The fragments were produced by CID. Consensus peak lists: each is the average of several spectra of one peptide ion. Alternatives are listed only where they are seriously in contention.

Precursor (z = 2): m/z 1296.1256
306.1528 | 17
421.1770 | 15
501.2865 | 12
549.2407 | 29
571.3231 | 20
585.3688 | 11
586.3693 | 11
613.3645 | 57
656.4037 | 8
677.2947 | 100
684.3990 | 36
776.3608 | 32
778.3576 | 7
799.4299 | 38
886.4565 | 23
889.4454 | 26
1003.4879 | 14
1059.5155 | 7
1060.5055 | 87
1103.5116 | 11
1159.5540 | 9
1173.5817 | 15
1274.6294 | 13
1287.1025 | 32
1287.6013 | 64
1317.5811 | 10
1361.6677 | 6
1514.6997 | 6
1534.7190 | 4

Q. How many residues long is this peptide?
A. Residues: 24.

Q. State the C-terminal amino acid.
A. R (arginine).

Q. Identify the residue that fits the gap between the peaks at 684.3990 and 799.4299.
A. For a gap of 115.0309, the match is aspartate (D), with residue mass 115.0269.

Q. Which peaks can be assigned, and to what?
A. y2+ = 306.1528 | y3+ = 421.1770 | y4+ = 549.2407 | a5+ = 585.3688 | b5+ = 613.3645 | a6+ = 656.4037 | y5+ = 677.2947 | b6+ = 684.3990 | y6+ = 776.3608 | b7+ = 799.4299 | b8+ = 886.4565 | y7+ = 889.4454 | y8+ = 1003.4879 | y9+ = 1060.5055 | y22++ = 1159.5540 | y10+ = 1173.5817 | y11+ = 1274.6294 | prec-H2O++ = 1287.1025 | prec-NH3++ = 1287.6013 | b13+ = 1317.5811 | y12+ = 1361.6677

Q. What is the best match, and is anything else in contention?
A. LC[Carbamidomethyl]LLLADSGDDGSTIGNLVQQDMR
Chance of being right: 99%